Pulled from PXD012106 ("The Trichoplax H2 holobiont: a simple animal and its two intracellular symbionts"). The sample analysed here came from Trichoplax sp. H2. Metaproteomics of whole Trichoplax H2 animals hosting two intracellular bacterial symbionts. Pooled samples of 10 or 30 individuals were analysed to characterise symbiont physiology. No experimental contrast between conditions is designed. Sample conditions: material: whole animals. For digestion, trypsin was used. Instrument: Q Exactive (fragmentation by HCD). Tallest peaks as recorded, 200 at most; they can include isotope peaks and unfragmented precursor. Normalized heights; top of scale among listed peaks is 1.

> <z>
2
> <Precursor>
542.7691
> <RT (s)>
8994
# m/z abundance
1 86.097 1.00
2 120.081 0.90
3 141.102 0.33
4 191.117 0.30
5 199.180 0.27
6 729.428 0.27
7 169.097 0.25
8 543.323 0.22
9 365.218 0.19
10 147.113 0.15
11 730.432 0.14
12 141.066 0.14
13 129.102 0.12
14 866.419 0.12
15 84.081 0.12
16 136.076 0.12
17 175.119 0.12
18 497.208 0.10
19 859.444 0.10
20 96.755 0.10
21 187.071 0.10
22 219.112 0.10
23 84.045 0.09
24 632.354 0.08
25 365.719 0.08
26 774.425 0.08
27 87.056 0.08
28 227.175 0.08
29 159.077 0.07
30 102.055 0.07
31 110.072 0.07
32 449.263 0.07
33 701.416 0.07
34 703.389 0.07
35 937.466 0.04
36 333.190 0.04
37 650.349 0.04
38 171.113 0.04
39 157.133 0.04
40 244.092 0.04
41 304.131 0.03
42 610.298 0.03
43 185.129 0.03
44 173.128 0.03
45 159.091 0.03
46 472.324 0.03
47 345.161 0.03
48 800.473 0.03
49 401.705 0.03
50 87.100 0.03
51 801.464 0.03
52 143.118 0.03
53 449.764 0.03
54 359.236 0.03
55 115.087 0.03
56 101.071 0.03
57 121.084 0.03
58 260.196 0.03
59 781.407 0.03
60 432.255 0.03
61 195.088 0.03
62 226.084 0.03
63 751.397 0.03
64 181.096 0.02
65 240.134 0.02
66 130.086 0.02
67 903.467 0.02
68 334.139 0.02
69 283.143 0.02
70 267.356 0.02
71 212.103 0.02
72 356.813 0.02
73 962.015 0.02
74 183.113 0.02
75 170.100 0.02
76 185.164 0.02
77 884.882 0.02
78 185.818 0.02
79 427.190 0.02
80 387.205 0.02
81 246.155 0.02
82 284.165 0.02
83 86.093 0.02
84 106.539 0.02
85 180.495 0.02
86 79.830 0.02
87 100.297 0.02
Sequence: FADTFNEIK (99%)
Formula: C50H73N11O16; Calculated mass: 1083.5237 Da; Precursor error: -0.0 ppm; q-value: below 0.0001; Protein: Uncharacterized protein (TRIADDRAFT_54404, B3RRX9); Position in protein: 198-206; Residues whose order the peaks leave open: F5-E7
Annotated peaks:
m/z 86.097: Imm-L/I
m/z 120.081: Imm-F
m/z 191.117: a2
m/z 147.113: y1
m/z 129.102: y1-H2O
m/z 866.419: y7
m/z 84.081: Imm-K-NH3
m/z 219.112: b2
m/z 84.045: Imm-E-H2O
m/z 87.056: Imm-N
m/z 102.055: Imm-E
m/z 937.466: y8
m/z 650.349: y5
m/z 87.100: Imm-L/I isotope
m/z 121.084: Imm-F isotope
m/z 260.196: y2
m/z 751.397: y6
m/z 130.086: y1-NH3
m/z 334.139: b3